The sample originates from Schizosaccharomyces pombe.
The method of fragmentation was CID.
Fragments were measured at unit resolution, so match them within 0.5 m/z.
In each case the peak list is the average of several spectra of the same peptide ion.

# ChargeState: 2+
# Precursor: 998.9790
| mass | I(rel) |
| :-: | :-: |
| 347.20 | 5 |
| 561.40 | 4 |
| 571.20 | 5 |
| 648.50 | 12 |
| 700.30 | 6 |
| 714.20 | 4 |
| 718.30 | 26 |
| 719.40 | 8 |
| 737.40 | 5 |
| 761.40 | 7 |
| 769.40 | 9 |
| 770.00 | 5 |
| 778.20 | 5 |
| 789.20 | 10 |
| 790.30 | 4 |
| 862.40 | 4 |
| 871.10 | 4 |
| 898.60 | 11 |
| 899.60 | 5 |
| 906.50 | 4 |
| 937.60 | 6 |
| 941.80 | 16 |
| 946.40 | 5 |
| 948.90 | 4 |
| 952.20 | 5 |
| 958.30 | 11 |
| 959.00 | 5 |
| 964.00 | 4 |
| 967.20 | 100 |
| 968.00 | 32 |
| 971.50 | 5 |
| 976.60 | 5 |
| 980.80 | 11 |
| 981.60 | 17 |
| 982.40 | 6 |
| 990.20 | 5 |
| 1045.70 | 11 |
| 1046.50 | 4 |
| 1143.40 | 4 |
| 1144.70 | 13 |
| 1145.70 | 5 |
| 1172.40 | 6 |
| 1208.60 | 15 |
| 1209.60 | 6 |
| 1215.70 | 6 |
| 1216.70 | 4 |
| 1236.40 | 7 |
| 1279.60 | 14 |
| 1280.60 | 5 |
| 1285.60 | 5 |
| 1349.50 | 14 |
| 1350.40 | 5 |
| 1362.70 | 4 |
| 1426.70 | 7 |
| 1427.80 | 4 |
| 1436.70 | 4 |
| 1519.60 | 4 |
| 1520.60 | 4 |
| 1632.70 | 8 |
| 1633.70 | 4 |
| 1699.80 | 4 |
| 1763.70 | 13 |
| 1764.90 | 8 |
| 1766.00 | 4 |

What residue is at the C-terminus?
K (lysine).

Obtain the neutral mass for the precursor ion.
1995.943 Da, where the mass equals 2 times (m/z − 1.00728).

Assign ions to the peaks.
347.20 y3; 561.40 y5; 571.20 b5; 648.50 y6; 700.30 b6-H2O; 718.30 b6; 719.40 b6 13C; 761.40 y7; 789.20 b7; 790.30 b7 13C; 871.10 y15 2+; 898.60 y8; 899.60 y8 13C; 952.20 b8; 1045.70 y9; 1046.50 y9 13C; 1208.60 y10; 1209.60 y10 13C; 1236.40 b10; 1279.60 y11; 1280.60 y11 13C; 1349.50 b11; 1350.40 b11 13C; 1426.70 y12; 1427.80 y12 13C; 1519.60 b13-H2O; 1520.60 b13-NH3; 1632.70 b14-H2O; 1763.70 b15

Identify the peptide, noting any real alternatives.
C(pyrocam)IGEQFAYM(ox)HLSTIISK
Posterior probability: 99%

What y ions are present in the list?
y3, y5, y6, y7, y8, y9, y10, y11, y12 and y15.

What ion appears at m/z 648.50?
The peak at m/z 648.50 is y6: the last 6 residues (STIISK), charge 1+.